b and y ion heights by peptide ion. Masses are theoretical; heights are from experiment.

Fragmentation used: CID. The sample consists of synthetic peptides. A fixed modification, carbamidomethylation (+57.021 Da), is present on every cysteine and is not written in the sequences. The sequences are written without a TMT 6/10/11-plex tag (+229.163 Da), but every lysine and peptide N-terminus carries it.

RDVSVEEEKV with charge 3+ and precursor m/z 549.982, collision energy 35
193.639   2% = b1++
251.153   31% = b2++
300.687   5% = b3++
344.203   20% = b4++
367.218   2% = y4++
386.271   9% = b1
393.737   13% = b5++
431.740   4% = y5++
458.258   95% = b6++
475.344   44% = y2
481.274   9% = y6++
501.298   40% = b2
522.780   100% = b7++
524.790   15% = y7++
574.324   5% = y8++
587.301   62% = b8++
600.367   5% = b3
604.387   42% = y3
631.838   25% = y9++
687.399   82% = b4
733.429   45% = y4
765.930   5% = b9++
786.467   11% = b5
862.472   16% = y5
915.510   7% = b6
961.540   5% = y6
1044.552   5% = b7
1048.572   2% = y7
1147.641   7% = y8
1173.595   2% = b8

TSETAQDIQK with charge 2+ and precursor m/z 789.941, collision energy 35
331.218   8% = b1
376.276   34% = y1
418.250   3% = b2
430.756   3% = y5++
466.274   1% = y6++
504.334   16% = y2
516.798   6% = y7++
547.292   23% = b3
617.418   90% = y3
624.835   3% = y9++
648.340   16% = b4
719.377   13% = b5
732.445   19% = y4
847.436   18% = b6
860.504   18% = y5
931.541   17% = y6
962.463   100% = b7
1032.589   31% = y7
1075.547   14% = b8
1161.631   6% = y8
1203.605   26% = b9
1248.663   23% = y9

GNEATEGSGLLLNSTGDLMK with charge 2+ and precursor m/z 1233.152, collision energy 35
376.276   18% = y1
401.235   6% = b2
507.316   18% = y2
530.277   32% = b3
601.314   26% = b4
620.400   100% = y3
702.362   25% = b5
717.415   2% = y11++
735.427   8% = y4
792.449   21% = y5
831.405   65% = b6
888.426   21% = b7
893.496   21% = y6
975.458   24% = b8
980.528   47% = y7
1032.479   34% = b9
1033.038   9% = y18++
1094.571   68% = y8
1145.564   70% = b10
1207.655   53% = y9
1258.648   58% = b11
1320.740   45% = y10
1371.732   49% = b12
1433.823   10% = y11
1485.775   26% = b13
1490.845   26% = y12
1572.807   9% = b14
1577.877   14% = y13
1634.898   53% = y14
1673.854   7% = b15
1730.876   4% = b16
1763.941   11% = y15
1845.903   61% = b17
1864.989   10% = y16
1936.026   13% = y17
1958.987   9% = b18

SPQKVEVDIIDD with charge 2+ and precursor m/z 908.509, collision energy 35
317.202   3% = b1
475.240   1% = y4
542.314   2% = b3
564.345   23% = b6++
613.879   16% = b7++
671.393   69% = b8++
727.935   73% = b9++
750.411   3% = y11++
784.477   45% = b10++
841.990   100% = b11++
998.640   4% = b5
1127.682   2% = b6
1226.751   2% = b7
1341.778   2% = b8
1454.862   2% = b9
1499.815   3% = y11

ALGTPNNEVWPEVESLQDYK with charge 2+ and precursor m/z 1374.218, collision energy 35
414.291   3% = b2
471.313   6% = b3
539.339   32% = y2
572.361   21% = b4
654.366   6% = y3
782.425   13% = y4
783.456   6% = b6
895.509   3% = y5
897.499   7% = b7
925.972   1% = y13++
982.541   22% = y6
1026.542   37% = b8
1088.542   2% = y16++
1111.583   11% = y7
1125.610   45% = b9
1167.576   4% = y18++
1210.652   21% = y8
1224.118   3% = y19++
1311.689   59% = b10
1339.694   6% = y9
1436.747   100% = y10
1537.785   7% = b12
1622.826   37% = y11
1636.853   5% = b13
1721.895   8% = y12
1765.896   7% = b14
1850.937   5% = y13
1852.928   2% = b15
1964.980   5% = y14
1966.012   7% = b16

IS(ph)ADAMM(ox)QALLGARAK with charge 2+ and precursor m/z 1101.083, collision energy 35
343.254   15% = b1
376.276   15% = y1
447.313   5% = y2
510.253   3% = b2
514.843   1% = y8++
578.872   2% = y9++
581.290   4% = b3
603.414   8% = y3
652.390   2% = y10++
674.451   2% = y4
696.317   27% = b4
717.910   10% = y11++
731.473   37% = y5
753.428   17% = y12++
767.354   7% = b5
810.942   4% = y13++
844.557   13% = y6
846.460   5% = y14++
877.930   5% = b14++
898.394   14% = b6
913.449   100% = b15++
929.960   11% = y15++
957.641   15% = y7
1028.678   14% = y8
1045.430   33% = b7
1156.736   8% = y9
1173.488   7% = b8
1244.525   3% = b9
1303.772   5% = y10
1357.609   4% = b10
1434.812   5% = y11
1470.693   10% = b11
1505.849   35% = y12
1598.752   2% = b13
1620.876   5% = y13
1691.913   7% = y14
1754.853   1% = b14
1825.890   5% = b15
1858.912   3% = y15

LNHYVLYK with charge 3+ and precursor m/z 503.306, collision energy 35
297.682   15% = b3++
376.276   16% = y1
379.213   69% = b4++
428.748   100% = b5++
457.297   5% = b2
485.290   30% = b6++
539.339   43% = y2
566.821   5% = b7++
583.332   2% = y7++
594.356   27% = b3
652.423   50% = y3
751.492   23% = y4
757.419   2% = b4
856.488   1% = b5

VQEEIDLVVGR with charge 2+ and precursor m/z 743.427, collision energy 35
329.239   10% = b1
331.209   5% = y3
386.240   1% = y7++
430.277   3% = y4
457.297   8% = b2
515.282   1% = y9++
543.361   83% = y5
586.340   17% = b3
658.388   5% = y6
715.382   100% = b4
771.472   10% = y7
828.466   6% = b5
900.515   13% = y8
943.493   84% = b6
1029.557   10% = y9
1056.578   16% = b7
1155.646   12% = b8
1157.616   14% = y10
1254.714   4% = b9
1311.736   5% = b10

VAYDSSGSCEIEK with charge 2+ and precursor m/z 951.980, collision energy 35
329.239   15% = b1
376.276   29% = y1
400.276   19% = b2
505.318   15% = y2
563.339   13% = b3
613.300   2% = y9++
618.402   16% = y3
670.814   3% = y10++
678.366   100% = b4
747.445   11% = y4
752.345   3% = y11++
765.398   9% = b5
787.864   3% = y12++
852.430   13% = b6
907.476   15% = y5
909.452   16% = b7
994.508   7% = y6
996.484   8% = b8
1051.529   20% = y7
1138.561   13% = y8
1156.514   4% = b9
1225.593   84% = y9
1285.557   14% = b10
1340.620   16% = y10
1398.641   6% = b11
1503.683   8% = y11
1527.683   15% = b12
1574.721   15% = y12

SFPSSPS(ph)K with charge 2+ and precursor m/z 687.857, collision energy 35
317.202   9% = b1
364.183   2% = y4++
376.276   85% = y1
464.271   56% = b2
529.760   10% = y7++
543.274   16% = y2
561.323   14% = b3
640.327   99% = y3
648.355   100% = b4
727.359   5% = y4
735.387   38% = b5
814.391   23% = y5
832.440   10% = b6
911.444   28% = y6
999.439   16% = b7
1058.512   5% = y7

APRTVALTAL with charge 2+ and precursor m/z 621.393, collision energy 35
203.139   2% = y2
301.207   8% = b1
304.187   1% = y3
377.742   2% = b5++
413.261   8% = b6++
469.803   16% = b7++
520.327   42% = b8++
554.361   2% = b3
555.845   100% = b9++
754.477   2% = b5
825.514   5% = b6
938.598   14% = b7
941.578   20% = y9
1039.646   8% = b8
1110.683   3% = b9

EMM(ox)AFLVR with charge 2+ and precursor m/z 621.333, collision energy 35
175.119   11% = y1
274.187   8% = y2
359.213   74% = b1
376.710   24% = y6++
387.271   13% = y3
442.230   11% = y7++
490.253   100% = b2
534.340   17% = y4
605.377   23% = y5
637.289   7% = b3
708.326   23% = b4
752.412   8% = y6
855.394   62% = b5
883.453   42% = y7
968.478   69% = b6
1067.547   83% = b7